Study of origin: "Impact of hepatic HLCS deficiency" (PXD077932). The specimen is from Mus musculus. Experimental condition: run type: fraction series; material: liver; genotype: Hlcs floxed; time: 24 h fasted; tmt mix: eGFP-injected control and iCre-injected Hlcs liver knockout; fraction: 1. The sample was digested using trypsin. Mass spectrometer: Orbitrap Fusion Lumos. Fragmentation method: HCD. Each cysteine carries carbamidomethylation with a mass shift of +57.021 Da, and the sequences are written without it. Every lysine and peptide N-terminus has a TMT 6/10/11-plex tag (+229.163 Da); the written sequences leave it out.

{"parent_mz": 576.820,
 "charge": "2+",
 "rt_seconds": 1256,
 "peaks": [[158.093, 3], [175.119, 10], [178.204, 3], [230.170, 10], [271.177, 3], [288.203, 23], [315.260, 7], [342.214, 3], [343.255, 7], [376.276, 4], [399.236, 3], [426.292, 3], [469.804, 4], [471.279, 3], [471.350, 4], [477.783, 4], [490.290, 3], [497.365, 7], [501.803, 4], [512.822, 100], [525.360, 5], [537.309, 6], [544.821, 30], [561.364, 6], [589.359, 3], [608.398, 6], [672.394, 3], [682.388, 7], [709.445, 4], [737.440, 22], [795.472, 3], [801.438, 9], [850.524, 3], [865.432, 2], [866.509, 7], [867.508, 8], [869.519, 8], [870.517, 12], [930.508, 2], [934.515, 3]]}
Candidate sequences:
  LM[+15.9949]VM[+15.9949]EIR, 99%
Mods: oxidation on M2 and oxidation on M4
Share of listed intensity explained: 37%
Precursor neutral mass: 1151.625 Da
Residues whose order the peaks leave open: M4-E5
Fragment annotation:
  158.093 y1-NH3+
  175.119 y1+
  230.170 tag ion
  271.177 y2-NH3+
  288.203 y2+
  315.260 a1+
  343.255 b1+
  399.236 y3-H2O+
  426.292 b2-CH4SO+
  490.290 b2+
  525.360 b3-CH4SO+
  544.821 prec-CH4SO++
  561.364 a3+
  589.359 b3+
  672.394 b4-CH4SO+
  801.438 b5-CH4SO+
  865.432 b5+